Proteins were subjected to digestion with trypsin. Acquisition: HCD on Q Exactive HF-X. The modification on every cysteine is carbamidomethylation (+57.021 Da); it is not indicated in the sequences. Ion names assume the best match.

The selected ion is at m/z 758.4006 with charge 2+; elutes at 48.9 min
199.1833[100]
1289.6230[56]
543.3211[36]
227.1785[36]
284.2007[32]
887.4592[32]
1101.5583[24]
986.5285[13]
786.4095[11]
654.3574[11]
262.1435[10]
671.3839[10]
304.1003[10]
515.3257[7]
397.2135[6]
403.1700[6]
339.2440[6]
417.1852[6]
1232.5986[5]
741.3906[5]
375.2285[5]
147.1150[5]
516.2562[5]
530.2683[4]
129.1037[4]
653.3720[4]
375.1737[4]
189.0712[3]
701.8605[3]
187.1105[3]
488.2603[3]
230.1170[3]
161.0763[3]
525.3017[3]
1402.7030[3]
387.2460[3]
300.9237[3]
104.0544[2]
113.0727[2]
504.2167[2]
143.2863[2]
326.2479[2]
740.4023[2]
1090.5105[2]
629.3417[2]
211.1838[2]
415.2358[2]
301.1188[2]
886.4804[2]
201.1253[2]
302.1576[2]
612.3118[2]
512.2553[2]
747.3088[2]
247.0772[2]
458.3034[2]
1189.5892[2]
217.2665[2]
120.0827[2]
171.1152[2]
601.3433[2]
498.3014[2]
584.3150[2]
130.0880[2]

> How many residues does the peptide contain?
14 amino acid residues.

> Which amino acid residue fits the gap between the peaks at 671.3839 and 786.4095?
Gap of 115.0256 observed, consistent with residue mass 115.0269 for aspartate (D).

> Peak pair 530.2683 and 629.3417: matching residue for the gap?
The peaks are 99.0734 apart, matching valine (V) with residue mass 99.0684.

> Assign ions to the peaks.
147.1150  y1 +K
262.1435  y2 +D
375.2285  y3 +L
543.3211  y5 +PA
671.3839  y6 +Q
786.4095  y7 +D
887.4592  y8 +T
986.5285  y9 +V
1101.5583  y10 +D
1232.5986  y11 +M
1289.6230  y12 +G
1402.7030  y13 +I
701.8605  y13++
227.1785  b2 +II
284.2007  b3 +G
530.2683  b5 +MD
629.3417  b6 +V
129.1037  y1-H2O
130.0880  y1-NH3
653.3720  y6-H2O
654.3574  y6-NH3
512.2553  b5-H2O
199.1833  a2
601.3433  a6
161.0763  internal-GM-CO
171.1152  internal-IG
189.0712  internal-GM
201.1253  internal-VT
247.0772  internal-MD
302.1576  internal-IGM
304.1003  internal-GMD
397.2135  internal-PALD
403.1700  internal-GMDV
417.1852  internal-IGMD
104.0544  immonium M

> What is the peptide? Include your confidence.
1. IIGMDVTDQPALDK (0.99)

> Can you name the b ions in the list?
b2, b3, b5 and b6.

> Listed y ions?
y1, y2, y3, y5, y6, y7, y8, y9, y10, y11, y12 and y13.

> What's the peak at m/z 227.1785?
The peak at m/z 227.1785 comes from b2, that is, the first 2 residues (II), charge 1+.

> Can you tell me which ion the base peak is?
The peak at m/z 199.1833 is a2: the first 2 residues (II), charge 1+, minus CO.